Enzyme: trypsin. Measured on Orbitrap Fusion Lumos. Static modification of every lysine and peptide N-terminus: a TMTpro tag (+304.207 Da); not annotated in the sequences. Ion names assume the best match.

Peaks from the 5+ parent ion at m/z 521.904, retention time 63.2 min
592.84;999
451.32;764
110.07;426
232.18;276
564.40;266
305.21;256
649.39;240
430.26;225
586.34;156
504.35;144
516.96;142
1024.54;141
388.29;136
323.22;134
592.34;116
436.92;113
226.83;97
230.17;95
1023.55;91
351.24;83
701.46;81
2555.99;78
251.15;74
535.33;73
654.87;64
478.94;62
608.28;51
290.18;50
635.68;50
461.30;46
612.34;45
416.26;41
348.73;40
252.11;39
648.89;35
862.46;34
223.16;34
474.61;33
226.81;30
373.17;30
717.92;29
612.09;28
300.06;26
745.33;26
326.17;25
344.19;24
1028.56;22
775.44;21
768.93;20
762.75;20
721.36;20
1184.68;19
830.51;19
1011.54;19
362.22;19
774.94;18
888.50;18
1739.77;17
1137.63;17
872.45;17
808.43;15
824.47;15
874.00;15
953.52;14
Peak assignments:
451.32  y1
110.07  Imm-H
564.40  y2
305.21  cleaved tag
586.34  y7++
436.92  y8+++
351.24  y3++
701.46  y3
654.87  y8++
474.61  y9+++
717.92  b11++
775.44  b12++ isotope
1184.68  b9
830.51  b6
774.94  b12++
888.50  y12++
Peptide call: AGGQVIAPWLHNLDQHLK, 0.80